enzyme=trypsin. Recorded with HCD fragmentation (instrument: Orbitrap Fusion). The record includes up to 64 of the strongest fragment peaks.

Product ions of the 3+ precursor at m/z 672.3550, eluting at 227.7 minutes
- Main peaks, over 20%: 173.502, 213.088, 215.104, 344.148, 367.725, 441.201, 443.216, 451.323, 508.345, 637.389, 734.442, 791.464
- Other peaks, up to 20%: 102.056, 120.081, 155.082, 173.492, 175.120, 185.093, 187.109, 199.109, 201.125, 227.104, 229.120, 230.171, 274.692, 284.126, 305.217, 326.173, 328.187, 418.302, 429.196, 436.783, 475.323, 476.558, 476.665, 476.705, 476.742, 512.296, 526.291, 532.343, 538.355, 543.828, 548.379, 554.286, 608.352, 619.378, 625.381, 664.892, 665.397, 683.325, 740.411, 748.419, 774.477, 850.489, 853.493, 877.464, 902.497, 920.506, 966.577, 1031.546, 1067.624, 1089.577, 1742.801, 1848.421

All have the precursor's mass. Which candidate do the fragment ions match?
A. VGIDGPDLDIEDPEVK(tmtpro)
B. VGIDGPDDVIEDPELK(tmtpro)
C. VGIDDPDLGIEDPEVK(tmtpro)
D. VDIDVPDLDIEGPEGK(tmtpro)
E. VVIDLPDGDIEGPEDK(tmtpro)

D (VDIDVPDLDIEGPEGK(tmtpro)).

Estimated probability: 99%
Fragment assignments:
* 441.20 = internal-PDLD
* 508.35 = y2
* 791.46 = y5
* 451.32 = y1
* 734.44 = y4
* 215.10 = b2
* 443.22 = b4
* 637.39 = y3
* 367.73 = y4++
* 344.15 = internal-DID
* 920.51 = y6
* 619.38 = y3-H2O
* 326.17 = internal-PDL
* 187.11 = a2
* 305.22 = intact tag
* 102.06 = immonium E
* 284.13 = internal-EGP
* 554.29 = internal-PDLDI
* 328.19 = b3
* 902.50 = y6-H2O
* 683.33 = internal-PDLDIE